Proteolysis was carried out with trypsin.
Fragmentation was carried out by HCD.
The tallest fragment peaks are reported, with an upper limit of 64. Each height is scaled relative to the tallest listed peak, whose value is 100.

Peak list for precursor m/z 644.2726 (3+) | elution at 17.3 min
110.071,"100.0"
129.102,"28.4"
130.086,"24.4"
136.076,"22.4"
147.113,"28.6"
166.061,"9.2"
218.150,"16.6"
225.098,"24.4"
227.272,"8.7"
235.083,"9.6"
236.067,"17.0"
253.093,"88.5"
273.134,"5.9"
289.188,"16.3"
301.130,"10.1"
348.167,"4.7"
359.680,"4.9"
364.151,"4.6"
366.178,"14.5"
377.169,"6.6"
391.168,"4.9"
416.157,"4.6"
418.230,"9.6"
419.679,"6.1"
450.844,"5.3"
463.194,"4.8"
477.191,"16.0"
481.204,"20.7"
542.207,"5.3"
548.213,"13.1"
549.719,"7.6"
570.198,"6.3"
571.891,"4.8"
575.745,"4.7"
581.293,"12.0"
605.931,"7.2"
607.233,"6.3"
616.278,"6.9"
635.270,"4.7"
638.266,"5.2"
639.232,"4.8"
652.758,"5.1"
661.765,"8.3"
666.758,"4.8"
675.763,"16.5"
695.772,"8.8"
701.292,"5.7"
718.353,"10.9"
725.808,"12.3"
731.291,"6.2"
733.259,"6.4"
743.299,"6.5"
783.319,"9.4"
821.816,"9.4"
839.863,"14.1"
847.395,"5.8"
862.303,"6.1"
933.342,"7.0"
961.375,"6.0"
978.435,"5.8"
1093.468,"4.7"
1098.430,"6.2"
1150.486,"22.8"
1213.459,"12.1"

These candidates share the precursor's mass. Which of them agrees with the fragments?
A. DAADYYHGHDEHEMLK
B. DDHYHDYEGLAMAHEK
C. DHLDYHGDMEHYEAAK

Option C: DHLDYHGDMEHYEAAK.

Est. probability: 99%
Assigned peaks: 147.113 [y1], 218.150 [y2], 289.188 [y3], 418.230 [y4], 581.293 [y5], 718.353 [y6], 359.680 [y6 2+], 847.395 [y7], 978.435 [y8], 1093.468 [y9], 1150.486 [y10], 575.745 [y10 2+], 725.808 [y12 2+], 783.319 [y13 2+], 839.863 [y14 2+], 605.931 [y15 3+], 253.093 [b2], 366.178 [b3], 481.204 [b4], 391.168 [b6 2+], 419.679 [b7 2+], 477.191 [b8 2+], 1213.459 [b10], 607.233 [b10 2+], 675.763 [b11 2+], 821.816 [b13 2+], 129.102 [y1-H2O], 130.086 [y1-NH3], 635.270 [y11-H2O 2+], 235.083 [b2-H2O], 348.167 [b3-H2O], 463.194 [b4-H2O], 666.758 [b11-H2O 2+], 225.098 [a2], 638.266 [precursor-H2O 3+], 273.134 [internal-YH-CO], 301.130 [internal-YH], 364.151 [internal-YEA], 416.157 [internal-DYH], 110.071 [immonium H], 136.076 [immonium Y]